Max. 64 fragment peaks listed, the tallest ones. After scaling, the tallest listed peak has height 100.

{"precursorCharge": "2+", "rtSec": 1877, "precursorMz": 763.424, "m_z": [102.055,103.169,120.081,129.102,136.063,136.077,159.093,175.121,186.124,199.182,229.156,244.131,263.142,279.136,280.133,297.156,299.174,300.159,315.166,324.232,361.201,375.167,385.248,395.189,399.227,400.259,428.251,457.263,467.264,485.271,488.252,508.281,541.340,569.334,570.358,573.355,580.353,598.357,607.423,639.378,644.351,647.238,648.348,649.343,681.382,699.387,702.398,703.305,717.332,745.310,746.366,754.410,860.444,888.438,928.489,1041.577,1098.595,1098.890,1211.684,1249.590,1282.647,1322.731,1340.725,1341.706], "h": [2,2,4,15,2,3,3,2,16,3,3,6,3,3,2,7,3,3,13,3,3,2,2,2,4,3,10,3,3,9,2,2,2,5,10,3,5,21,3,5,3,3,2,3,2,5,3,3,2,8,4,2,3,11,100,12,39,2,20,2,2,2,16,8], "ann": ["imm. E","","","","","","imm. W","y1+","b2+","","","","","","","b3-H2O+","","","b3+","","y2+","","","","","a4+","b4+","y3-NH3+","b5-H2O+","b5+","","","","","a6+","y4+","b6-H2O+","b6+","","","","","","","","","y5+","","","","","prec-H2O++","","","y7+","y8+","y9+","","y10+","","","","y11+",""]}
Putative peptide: GKELGLPEEVLWR [99%]
PTMs: none
Formula: C70H112N18O20
Matched intensity: 67%
Bonds covered: 9 of 12
Neutral mass: 1524.833 Da
Specificity: one end was not made by the enzyme
Order taken from the database: G1-K2, P7-E8, V10-L11

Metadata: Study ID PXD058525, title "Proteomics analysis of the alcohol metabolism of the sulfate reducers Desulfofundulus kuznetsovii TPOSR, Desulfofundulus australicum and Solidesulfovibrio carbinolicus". Conditions of this sample: organism: Desulfofundulus kuznetsovii; strain: TPOSR; material: cells; genotype: wild type; treatment: electron donor: butanol; dose: 5 mM; medium: sulfate basal medium with cobalt and vitamin B12; time: mid-exponential phase; setting: 55 °C. Protease: trypsin. Spectra were acquired by HCD fragmentation; the instrument was Orbitrap Exploris 480.